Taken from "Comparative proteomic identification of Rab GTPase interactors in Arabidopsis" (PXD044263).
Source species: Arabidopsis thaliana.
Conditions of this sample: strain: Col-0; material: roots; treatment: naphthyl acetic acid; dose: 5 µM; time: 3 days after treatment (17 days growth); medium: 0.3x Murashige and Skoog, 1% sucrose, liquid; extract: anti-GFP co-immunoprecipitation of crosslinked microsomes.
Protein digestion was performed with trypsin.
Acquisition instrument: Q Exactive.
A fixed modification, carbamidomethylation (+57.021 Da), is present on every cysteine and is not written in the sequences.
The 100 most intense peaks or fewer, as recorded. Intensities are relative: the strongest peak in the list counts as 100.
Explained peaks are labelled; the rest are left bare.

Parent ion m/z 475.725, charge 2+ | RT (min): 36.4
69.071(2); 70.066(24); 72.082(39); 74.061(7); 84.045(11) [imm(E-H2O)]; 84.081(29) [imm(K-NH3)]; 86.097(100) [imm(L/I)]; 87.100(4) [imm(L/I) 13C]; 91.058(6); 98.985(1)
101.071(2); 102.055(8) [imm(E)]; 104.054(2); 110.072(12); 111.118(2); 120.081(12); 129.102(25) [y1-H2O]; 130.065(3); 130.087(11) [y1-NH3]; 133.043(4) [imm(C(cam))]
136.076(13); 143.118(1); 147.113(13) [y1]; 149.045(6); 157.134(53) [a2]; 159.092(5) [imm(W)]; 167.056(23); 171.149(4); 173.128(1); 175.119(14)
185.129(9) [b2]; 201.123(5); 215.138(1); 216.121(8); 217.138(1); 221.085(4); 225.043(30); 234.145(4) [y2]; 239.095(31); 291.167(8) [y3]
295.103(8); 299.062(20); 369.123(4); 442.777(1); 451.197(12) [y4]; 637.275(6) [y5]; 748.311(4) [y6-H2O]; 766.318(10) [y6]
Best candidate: AIEWCGSK (prob. 99%)
PTMs: only the fixed ones
Elemental formula: C41H63N11O13S
Monoisotopic mass: 949.4328 Da
Matched intensity: 52%
Cleavages seen: 6 of 7
Order not shown by the fragments: A1-I2